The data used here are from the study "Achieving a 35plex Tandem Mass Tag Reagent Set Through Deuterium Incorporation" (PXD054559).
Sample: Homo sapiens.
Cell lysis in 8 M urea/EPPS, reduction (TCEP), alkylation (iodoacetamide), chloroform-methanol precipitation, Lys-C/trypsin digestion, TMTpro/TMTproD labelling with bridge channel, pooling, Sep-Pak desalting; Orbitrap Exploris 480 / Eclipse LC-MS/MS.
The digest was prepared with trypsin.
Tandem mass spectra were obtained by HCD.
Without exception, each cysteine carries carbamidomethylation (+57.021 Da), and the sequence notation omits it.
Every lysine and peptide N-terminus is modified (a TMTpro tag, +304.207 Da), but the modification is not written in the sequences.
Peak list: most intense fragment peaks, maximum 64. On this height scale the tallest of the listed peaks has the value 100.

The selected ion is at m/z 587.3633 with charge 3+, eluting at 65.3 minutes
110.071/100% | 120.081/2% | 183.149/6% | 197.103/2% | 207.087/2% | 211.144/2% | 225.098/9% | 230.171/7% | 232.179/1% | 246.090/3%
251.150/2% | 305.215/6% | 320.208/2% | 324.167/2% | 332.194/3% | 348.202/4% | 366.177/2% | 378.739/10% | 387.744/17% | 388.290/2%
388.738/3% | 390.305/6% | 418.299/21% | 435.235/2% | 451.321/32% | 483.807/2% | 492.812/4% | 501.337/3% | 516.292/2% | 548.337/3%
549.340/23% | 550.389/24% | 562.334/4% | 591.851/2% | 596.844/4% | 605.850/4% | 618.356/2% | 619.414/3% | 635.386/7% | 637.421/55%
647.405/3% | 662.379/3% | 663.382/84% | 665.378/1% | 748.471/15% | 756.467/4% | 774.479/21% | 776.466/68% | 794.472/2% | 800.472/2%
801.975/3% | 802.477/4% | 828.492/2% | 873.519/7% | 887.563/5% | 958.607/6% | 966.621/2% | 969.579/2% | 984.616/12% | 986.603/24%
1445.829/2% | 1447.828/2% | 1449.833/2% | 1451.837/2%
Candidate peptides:
* LMNLPLHSVK (almost certain, 99%)
Share of listed intensity explained: 90% | Bond coverage: 9 of 9 | From protein: Protein Niban 1 (NIBAN1, Q9BZQ8) | Location: 396-405 | Organism: Homo sapiens | Neutral mass: 1759.068 Da | Order taken from the database: none
Interpreted peaks: {"451.321": "y1", "550.389": "y2", "637.421": "y3", "774.479": "y4", "387.744": "y4++", "887.563": "y5", "984.616": "y6", "492.812": "y6++", "418.299": "b1", "549.340": "b2", "663.382": "b3", "776.466": "b4", "873.519": "b5", "986.603": "b6", "562.334": "b7++", "605.850": "b8++", "619.414": "y3-H2O", "756.467": "y4-H2O", "378.739": "y4-H2O++", "483.807": "y6-H2O++", "969.579": "b6-NH3", "596.844": "b8-H2O++", "390.305": "a1", "635.386": "a3", "748.471": "a4", "958.607": "a6", "183.149": "internal LP-CO", "197.103": "internal HS-CO", "207.087": "internal HS-H2O", "211.144": "internal LP", "225.098": "internal HS", "246.090": "internal MN", "251.150": "internal LH", "324.167": "internal HSV", "348.202": "internal PLH", "435.235": "internal PLHS", "110.071": "imm. H", "305.215": "tag ion"}